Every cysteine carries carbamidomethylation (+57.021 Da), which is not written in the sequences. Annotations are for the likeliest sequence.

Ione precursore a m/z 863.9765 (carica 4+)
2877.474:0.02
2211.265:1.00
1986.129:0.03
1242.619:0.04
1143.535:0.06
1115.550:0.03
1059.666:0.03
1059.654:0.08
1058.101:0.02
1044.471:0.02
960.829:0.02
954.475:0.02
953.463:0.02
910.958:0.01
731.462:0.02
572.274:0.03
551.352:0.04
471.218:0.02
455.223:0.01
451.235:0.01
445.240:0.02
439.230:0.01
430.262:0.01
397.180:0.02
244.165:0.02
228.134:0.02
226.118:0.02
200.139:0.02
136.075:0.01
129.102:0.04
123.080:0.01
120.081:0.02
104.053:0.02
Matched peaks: y22 = 2211.265, b11 = 1143.535, b12 = 1242.619, y1-H2O = 129.102, a11 = 1115.550, b11 2+ = 572.274, y19 = 1986.129, internal PGA = 226.118, internal GAV = 228.134, b20-NH3 2+ = 953.463, b10 = 1044.471, b29-H2O = 2877.474, imm(Y) = 136.075, y4 = 430.262
First choice: AVKNAIDDGCVVPGAGAVEVALAEALIKYKPSVK
Match confidence: possible
Runners-up: none

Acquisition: Species listed for the study: Homo sapiens and Mus musculus. Experimental condition: method: HCD, Orbitrap MS/MS peak list (MaxQuant). The protein sample was treated with trypsin for digestion. Fragment m/z values are singly charged equivalents where a charge could be assigned, and as recorded otherwise.